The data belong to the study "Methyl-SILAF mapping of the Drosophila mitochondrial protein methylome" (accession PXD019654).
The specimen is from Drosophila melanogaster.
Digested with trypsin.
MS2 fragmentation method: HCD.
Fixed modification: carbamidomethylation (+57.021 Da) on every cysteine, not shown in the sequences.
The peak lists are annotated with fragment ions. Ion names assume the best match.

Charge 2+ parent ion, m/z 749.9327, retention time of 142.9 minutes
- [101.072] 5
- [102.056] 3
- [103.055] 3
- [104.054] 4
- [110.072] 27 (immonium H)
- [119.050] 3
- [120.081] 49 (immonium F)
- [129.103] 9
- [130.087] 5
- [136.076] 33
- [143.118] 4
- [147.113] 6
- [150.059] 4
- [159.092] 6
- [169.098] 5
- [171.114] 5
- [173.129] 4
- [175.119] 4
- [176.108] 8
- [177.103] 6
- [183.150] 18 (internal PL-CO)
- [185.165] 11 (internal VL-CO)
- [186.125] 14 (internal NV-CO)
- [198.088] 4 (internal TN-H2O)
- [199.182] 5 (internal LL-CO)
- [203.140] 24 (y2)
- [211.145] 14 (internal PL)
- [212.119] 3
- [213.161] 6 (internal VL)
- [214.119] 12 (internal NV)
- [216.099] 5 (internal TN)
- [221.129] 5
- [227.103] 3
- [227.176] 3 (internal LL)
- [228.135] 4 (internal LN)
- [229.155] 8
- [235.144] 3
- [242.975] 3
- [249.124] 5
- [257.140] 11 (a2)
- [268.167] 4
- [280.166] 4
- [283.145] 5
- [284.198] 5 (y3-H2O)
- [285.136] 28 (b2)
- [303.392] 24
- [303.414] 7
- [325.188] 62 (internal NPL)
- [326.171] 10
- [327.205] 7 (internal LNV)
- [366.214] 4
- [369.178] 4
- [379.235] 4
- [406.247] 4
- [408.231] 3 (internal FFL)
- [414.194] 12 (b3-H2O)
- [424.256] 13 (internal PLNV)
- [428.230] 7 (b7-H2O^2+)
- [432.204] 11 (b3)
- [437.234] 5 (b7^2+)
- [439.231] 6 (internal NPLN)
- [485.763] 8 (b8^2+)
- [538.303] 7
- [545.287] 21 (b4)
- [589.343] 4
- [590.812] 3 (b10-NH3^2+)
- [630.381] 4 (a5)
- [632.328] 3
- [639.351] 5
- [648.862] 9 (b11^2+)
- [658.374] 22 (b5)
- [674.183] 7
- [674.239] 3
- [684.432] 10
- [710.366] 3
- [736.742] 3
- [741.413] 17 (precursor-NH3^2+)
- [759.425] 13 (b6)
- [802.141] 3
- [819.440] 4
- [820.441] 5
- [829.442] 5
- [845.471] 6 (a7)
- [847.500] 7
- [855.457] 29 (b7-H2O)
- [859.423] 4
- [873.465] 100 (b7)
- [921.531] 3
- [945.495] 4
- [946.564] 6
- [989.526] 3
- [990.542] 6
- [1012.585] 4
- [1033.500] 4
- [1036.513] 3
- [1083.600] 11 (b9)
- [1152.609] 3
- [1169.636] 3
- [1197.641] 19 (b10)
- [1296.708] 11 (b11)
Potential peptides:
1. HFFLLTNPLNVLA | 0.90
Modifications: none | Formula: C73H111N17O17 | Mass error: +11.0 ppm | Explained intensity: 66% | Cleavages seen: 10 of 12 | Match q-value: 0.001 | Protein: Sideroflexin-1-3 (Sfxn1-3, Q9VN13) | Termini: one end was not made by the enzyme | Stretches of unproven order: H1-F2, L12-A13